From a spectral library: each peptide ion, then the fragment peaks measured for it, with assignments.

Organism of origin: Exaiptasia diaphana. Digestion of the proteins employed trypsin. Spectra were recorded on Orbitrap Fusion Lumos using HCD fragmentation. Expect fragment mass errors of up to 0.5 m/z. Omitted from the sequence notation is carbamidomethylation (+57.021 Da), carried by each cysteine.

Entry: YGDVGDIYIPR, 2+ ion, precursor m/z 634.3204
<pre>
#1 120.00=163
#2 129.07=315
#3 130.03=150
#4 135.99=799
#5 143.05=186
#6 147.08=165
#7 157.03=111 y1-H2O
#8 159.03=301
#9 171.03=135
#10 173.15=89
#11 175.05=162 y1
#12 185.03=92
#13 187.04=287
#14 199.12=159
#15 200.13=135
#16 201.04=95
#17 215.03=116
#18 221.04=125 b2
#19 227.01=97
#20 243.16=88
#21 244.01=104
#22 255.06=114 y2-NH3
#23 272.14=326 y2
#24 288.11=108
#25 298.11=124
#26 299.06=107
#27 316.15=106
#28 336.11=624 b3
#29 337.09=99
#30 385.12=102 y3
#31 402.88=91
#32 407.12=196 a4
#33 444.23=95
#34 454.13=144
#35 548.25=320 y4
#36 549.16=89 y4 M+1
#37 551.23=84
#38 567.14=106
#39 608.13=127
#40 616.24=106
#41 618.19=105
#42 623.95=85
#43 625.00=87
#44 625.81=121
#45 661.31=336 y5
#46 662.27=201
#47 680.39=239
#48 681.31=124
#49 743.25=104
#50 744.33=105
#51 753.27=95
#52 776.36=182 y6
#53 788.85=98
#54 833.33=1000 y7
#55 834.36=418 y7 M+1
#56 884.31=96
#57 892.36=138
#58 932.36=249 y8
#59 933.43=125 y8 M+1
#60 961.39=88
#61 1047.42=144 y9
#62 1048.36=116 y9 M+1
#63 1104.46=205 y10
#64 1105.50=147 y10 M+1
</pre>
Confidence: almost certain, 99%

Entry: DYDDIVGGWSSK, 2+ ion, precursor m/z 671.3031
<pre>
#1 120.13=609
#2 129.14=791 y1-H2O
#3 130.14=517
#4 136.07=1000 imm(Y)
#5 143.12=726
#6 147.15=350 y1
#7 159.07=769 imm(W)
#8 175.09=469
#9 183.17=299
#10 185.09=241
#11 187.14=520
#12 199.11=261
#13 201.12=243
#14 215.14=285
#15 228.12=237
#16 234.11=223 y2
#17 242.16=255
#18 244.11=270
#19 248.14=385
#20 251.08=942 a2
#21 258.10=270
#22 276.14=312
#23 279.10=341 b2
#24 292.12=229
#25 321.17=236 y3
#26 373.29=235
#27 382.26=254
#28 394.09=254 b3
#29 509.13=483 b4
#30 510.27=227
#31 584.33=254
#32 613.30=236
#33 621.25=725 y6
#34 622.28=374
#35 640.30=230
#36 655.35=607
#37 698.84=606
#38 706.33=331
#39 720.28=864 y7
#40 721.31=339
#41 730.33=604
#42 755.42=386
#43 763.38=539
#44 780.25=312
#45 781.38=316
#46 812.47=638
#47 813.29=237
#48 820.34=241
#49 833.26=283
#50 834.47=240
#51 835.51=235
#52 860.50=246
#53 864.08=223
#54 869.08=795
#55 870.16=291
#56 876.30=311
#57 921.48=231
#58 944.39=277
#59 948.45=379 y9
#60 949.49=257 y9 M+1
#61 970.30=309
#62 1063.39=486 y10
#63 1064.37=303 y10 M+1
#64 1126.35=250
</pre>
Confidence: almost certain, 99%

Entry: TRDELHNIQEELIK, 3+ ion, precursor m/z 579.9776
<pre>
#1 120.09=134
#2 129.05=379 y1-H2O
#3 130.11=269
#4 136.01=186
#5 143.06=129
#6 147.02=373 y1
#7 175.09=106
#8 185.18=106
#9 199.15=121
#10 200.06=121
#11 243.15=105
#12 244.09=157
#13 252.10=117
#14 258.02=115 b2
#15 260.20=127 y2
#16 272.13=113
#17 362.75=364
#18 373.24=136 y3
#19 376.78=624 b6^2
#20 433.79=1000 b7^2
#21 467.28=101
#22 476.33=172
#23 490.16=180 b8^2
#24 502.19=246 y4
#25 514.34=104
#26 538.44=102
#27 546.47=111
#28 554.40=378 b9^2
#29 562.02=121
#30 562.92=145
#31 568.38=125
#32 571.34=123
#33 574.49=539
#34 597.28=104
#35 609.95=116
#36 614.25=104 y5-NH3
#37 615.20=439 b5
#38 616.16=148 b5 M+1
#39 618.93=410 y10^2 or b10^2
#40 631.28=100 y5
#41 659.03=148
#42 660.95=115
#43 669.46=205
#44 674.86=303
#45 683.16=707 b11^2 or y11^2
#46 683.91=748
#47 687.30=128
#48 700.31=148
#49 726.17=136
#50 731.14=117
#51 736.91=99
#52 740.01=426 b12^2
#53 741.02=168
#54 742.30=122 y6-NH3
#55 752.23=221 b6
#56 759.31=228 y6
#57 760.35=139 y6 M+1
#58 863.26=101
#59 872.38=272 y7
#60 873.46=114 y7 M+1
#61 888.32=107
#62 917.36=103
#63 986.46=202 y8
#64 987.45=173
</pre>
Confidence: almost certain, 99%